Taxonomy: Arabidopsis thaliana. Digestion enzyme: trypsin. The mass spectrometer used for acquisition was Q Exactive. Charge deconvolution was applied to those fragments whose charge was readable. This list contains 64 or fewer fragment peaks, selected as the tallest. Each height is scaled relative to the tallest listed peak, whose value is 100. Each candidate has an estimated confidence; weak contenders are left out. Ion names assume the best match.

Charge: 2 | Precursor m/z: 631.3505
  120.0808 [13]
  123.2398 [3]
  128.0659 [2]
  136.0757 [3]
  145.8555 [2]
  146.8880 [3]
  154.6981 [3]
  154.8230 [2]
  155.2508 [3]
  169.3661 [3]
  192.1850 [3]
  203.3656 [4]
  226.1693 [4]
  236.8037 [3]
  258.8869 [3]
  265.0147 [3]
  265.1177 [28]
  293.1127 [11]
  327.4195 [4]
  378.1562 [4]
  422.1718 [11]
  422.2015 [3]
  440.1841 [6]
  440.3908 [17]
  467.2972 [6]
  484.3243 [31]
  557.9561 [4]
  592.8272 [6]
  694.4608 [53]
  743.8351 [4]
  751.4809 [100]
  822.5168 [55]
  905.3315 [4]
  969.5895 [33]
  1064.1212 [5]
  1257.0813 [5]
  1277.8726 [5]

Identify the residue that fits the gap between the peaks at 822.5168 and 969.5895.
The gap comes to 147.0727. The residue that fits is phenylalanine (F), residue mass 147.0684.

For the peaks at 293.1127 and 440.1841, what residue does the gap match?
With a residue mass of 147.0684, phenylalanine (F) matches the gap of 147.0714.

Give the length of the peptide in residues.
Peptide length = 11 residues.

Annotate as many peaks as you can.
484.3243 is y(4), 694.4608 is y(6) +PL, 751.4809 is y(7) +G, 822.5168 is y(8) +A, 969.5895 is y(9) +F, 293.1127 is b(2) +EY, 440.1841 is b(3) +F, 467.2972 is y(4)-NH3, 422.1718 is b(3)-H2O, 265.1177 is a(2), 120.0808 is Imm-F, 136.0757 is Imm-Y

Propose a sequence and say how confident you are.
EYFAGPLPLVR [0.99]

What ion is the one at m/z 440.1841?
m/z 440.1841 is assigned as b(3), that is, the first 3 residues (EYF), charge 1+.

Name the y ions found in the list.
y4, y6, y7, y8 and y9.